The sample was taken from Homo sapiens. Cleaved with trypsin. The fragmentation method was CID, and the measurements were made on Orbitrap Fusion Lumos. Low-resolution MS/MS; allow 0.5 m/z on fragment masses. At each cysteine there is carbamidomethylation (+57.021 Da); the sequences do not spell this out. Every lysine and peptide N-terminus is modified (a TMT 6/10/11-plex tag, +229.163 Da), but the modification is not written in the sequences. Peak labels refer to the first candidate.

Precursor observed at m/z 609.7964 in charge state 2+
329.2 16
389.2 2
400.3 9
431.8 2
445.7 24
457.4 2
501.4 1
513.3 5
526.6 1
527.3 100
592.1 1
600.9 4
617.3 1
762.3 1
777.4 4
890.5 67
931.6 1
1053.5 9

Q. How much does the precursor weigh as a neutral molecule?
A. By the relation M = (m/z − 1.00728) × 2, M is 1217.578 Da.

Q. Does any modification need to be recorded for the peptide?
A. No, nothing to report.

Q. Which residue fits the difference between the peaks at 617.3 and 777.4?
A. The step is 160.1; cysteine (C) with carbamidomethylation has residue mass 160.0 and matches it.

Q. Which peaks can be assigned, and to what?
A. y2 329.2, b2 457.4, precursor-H2O^2+ 600.9, b3 617.3, b4 777.4, y6 or b5 890.5, b6 1053.5

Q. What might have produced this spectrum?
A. VQCCLYF (confident)

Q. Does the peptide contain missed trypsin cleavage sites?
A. Zero missed sites.